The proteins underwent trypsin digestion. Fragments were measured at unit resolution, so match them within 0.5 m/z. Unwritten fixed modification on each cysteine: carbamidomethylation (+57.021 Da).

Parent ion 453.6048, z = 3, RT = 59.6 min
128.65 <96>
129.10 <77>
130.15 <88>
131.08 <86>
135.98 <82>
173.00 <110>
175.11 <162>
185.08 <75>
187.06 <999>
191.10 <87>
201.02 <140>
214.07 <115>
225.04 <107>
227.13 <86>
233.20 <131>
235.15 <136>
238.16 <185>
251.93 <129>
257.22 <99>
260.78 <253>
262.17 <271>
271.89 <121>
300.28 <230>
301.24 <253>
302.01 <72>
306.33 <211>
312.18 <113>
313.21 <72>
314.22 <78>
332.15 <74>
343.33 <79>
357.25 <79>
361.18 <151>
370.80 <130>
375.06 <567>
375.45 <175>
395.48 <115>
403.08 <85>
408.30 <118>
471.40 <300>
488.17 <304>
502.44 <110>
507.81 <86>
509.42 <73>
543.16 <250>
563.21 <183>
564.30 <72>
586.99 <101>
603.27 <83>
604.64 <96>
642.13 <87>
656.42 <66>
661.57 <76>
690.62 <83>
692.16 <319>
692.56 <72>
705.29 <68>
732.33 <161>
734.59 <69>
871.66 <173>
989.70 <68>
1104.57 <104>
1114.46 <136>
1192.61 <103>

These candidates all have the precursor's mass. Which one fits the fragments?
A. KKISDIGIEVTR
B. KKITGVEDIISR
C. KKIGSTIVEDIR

(B)

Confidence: 0.99
Marked peaks: y3 (375.06), y4 (488.17), b4 (471.40), y2 (262.17), b8 (871.66), y1 (175.11), y6 (732.33), b2 (257.22), y5 (603.27), y3-18 (357.25), b6^2 (314.22), b2^2 (129.10), y9 (989.70)